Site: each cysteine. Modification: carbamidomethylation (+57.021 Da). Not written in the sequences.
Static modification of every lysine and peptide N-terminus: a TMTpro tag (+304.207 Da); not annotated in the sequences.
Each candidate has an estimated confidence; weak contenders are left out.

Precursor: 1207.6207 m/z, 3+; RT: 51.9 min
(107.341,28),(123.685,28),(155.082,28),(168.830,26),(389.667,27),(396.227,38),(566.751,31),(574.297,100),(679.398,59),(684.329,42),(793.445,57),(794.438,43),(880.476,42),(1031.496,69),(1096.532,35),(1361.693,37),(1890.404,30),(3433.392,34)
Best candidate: SSSLNSTDSGSGLLLPGLQAASELGQSGQPSSQR, probability 0.60
Observed mass: 3619.840 Da
Marked peaks:
574.297,y(5)
1031.496,y(10)
679.398,b(4)
793.445,b(5)
880.476,b(6)
1096.532,b(8)
155.082,int. PG
396.227,int. PGLQ

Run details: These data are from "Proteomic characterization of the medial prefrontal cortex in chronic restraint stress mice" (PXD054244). The analysed material came from Mus musculus. Sample conditions: material: medial prefrontal cortex. Proteolysis was carried out with trypsin. Analysis was carried out on Orbitrap Fusion Lumos.